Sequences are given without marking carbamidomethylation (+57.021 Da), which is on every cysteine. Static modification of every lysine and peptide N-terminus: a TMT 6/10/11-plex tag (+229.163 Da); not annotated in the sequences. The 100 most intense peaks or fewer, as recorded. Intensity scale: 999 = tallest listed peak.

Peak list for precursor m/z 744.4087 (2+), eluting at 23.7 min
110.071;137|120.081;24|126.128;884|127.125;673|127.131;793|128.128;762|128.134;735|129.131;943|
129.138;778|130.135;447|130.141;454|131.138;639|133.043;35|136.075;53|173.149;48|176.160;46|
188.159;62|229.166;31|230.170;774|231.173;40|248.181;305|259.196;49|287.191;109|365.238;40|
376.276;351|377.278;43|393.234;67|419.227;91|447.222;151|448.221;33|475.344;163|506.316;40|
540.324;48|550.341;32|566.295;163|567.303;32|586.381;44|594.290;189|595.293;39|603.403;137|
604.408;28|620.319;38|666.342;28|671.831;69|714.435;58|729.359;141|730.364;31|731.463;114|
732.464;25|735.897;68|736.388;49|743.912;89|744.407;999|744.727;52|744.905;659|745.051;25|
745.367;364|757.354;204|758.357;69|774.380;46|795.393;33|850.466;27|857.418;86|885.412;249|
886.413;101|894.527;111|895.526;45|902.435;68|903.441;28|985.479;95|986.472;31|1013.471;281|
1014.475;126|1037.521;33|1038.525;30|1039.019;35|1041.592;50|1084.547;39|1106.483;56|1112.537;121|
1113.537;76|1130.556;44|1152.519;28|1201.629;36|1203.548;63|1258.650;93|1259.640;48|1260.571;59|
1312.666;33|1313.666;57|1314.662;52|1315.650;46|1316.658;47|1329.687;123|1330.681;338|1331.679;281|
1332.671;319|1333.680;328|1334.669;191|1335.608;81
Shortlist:
  GCFYQQVK, 0.99
Molecular formula: C62[13C]8H108N14[15N]2O17S; Monoisotopic mass: 1486.8008 Da; Error: +1.4 ppm; Matched intensity: 76%; Bonds covered: 7 of 7; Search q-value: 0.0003; Protein's organism: Homo sapiens; Neutral mass: 1486.803 Da; Order not shown by the fragments: none
Matched peaks:
m/z 744.407: parent++
m/z 129.131: reporter
m/z 126.128: reporter
m/z 127.131: reporter
m/z 129.138: reporter
m/z 230.170: whole tag
m/z 128.128: reporter
m/z 128.134: reporter
m/z 127.125: reporter
m/z 744.905: parent++ 13C
m/z 131.138: reporter
m/z 130.141: reporter
m/z 130.135: reporter
m/z 376.276: y(1)
m/z 1013.471: b(6)
m/z 885.412: b(5)
m/z 757.354: b(4)
m/z 594.290: b(3)
m/z 475.344: y(2)
m/z 566.295: a(3)
m/z 447.222: b(2)
m/z 729.359: a(4)
m/z 603.403: y(3)
m/z 1014.475: b(6) 13C
m/z 1112.537: b(7)
m/z 731.463: y(4)
m/z 894.527: y(5)
m/z 287.191: b(1)
m/z 886.413: b(5) 13C
m/z 985.479: a(6)
m/z 419.227: a(2)
m/z 857.418: a(5)
m/z 1113.537: b(7) 13C
m/z 758.357: b(4) 13C
m/z 735.897: parent-NH3++
m/z 714.435: y(4)-NH3
m/z 136.075: Imm-Y
m/z 1041.592: y(6)
m/z 259.196: a(1)
m/z 895.526: y(5) 13C
m/z 586.381: y(3)-NH3
m/z 377.278: y(1) 13C
m/z 231.173: whole tag 13C
m/z 595.293: b(3) 13C
m/z 1084.547: a(7)
m/z 1201.629: y(7)
m/z 133.043: Imm-C(cam)
m/z 448.221: b(2) 13C
m/z 567.303: a(3) 13C
m/z 730.364: a(4) 13C
m/z 604.408: y(3) 13C
m/z 732.464: y(4) 13C
m/z 120.081: Imm-F

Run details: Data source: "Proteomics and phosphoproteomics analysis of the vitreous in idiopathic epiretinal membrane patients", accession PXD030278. The analysed material came from Homo sapiens. Recorded for this sample: material: vitreous humor. Digestion: trypsin. Tandem mass spectra were obtained on Orbitrap Exploris 480 by means of HCD fragmentation.